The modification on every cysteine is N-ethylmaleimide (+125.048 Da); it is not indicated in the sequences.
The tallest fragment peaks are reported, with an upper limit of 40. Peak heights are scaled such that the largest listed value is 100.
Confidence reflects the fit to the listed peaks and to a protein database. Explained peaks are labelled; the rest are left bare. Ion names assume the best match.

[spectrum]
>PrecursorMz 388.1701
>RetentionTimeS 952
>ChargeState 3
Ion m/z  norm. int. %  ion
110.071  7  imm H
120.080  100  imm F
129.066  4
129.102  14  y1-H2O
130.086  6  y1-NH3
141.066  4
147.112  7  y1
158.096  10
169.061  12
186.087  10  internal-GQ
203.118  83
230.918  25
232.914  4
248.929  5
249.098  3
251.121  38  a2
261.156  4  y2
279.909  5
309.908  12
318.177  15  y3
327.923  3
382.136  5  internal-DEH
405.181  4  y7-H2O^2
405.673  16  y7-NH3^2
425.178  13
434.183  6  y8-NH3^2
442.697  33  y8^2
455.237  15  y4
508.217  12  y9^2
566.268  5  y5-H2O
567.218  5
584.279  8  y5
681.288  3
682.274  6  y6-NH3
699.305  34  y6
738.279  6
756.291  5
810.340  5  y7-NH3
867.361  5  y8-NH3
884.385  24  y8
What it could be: {"FMGQDEHGNK": "confident"}
Modifications: none | Calculated mass: 1161.4873 Da | Mass error: +1.0 ppm | Bond coverage: 8 of 9 | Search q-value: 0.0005 | Observed mass: 1161.488 Da | Residues the ladder does not order: G3-Q4

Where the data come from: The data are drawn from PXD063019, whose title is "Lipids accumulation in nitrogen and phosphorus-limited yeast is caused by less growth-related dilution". Species listed for the study: Yarrowia lipolytica and Rhodotorula toruloides. Sample conditions: strain: IFO0880; material: cells; method: label-free data-dependent acquisition, Orbitrap Fusion Lumos. Enzymatic digestion was performed using trypsin. The fragmentation method was HCD.